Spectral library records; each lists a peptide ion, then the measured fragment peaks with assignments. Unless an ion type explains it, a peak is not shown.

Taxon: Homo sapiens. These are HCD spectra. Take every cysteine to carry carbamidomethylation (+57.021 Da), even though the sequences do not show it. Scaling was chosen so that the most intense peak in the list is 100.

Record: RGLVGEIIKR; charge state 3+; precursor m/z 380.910
112.087 3 immonium R-NH3
159.076 3 internal GE-CO
175.119 44 y1
187.072 12 internal GE
208.653 9 y3 2+
214.130 5 b2
265.195 22 y4 2+
286.188 9 y2-NH3
299.220 21 a3
303.214 49 y2
320.711 8 y5-H2O 2+
327.214 62 b3
358.227 8 y6 2+
374.907 5 precursor-H2O 3+
375.241 6 precursor-H2O 3+ M+1
398.288 21 y3-H2O
399.274 6 y3-NH3
416.298 98 y3
426.283 28 b4
455.309 7 a5
466.279 2 b5-NH3
483.305 59 b5
529.383 45 y4
584.352 29 a6
595.320 4 b6-NH3
612.347 100 b6
640.413 4 y5-H2O
658.426 11 y5
697.436 12 y6-H2O
715.447 31 y6
725.430 17 b7
Chance of being right: 0.90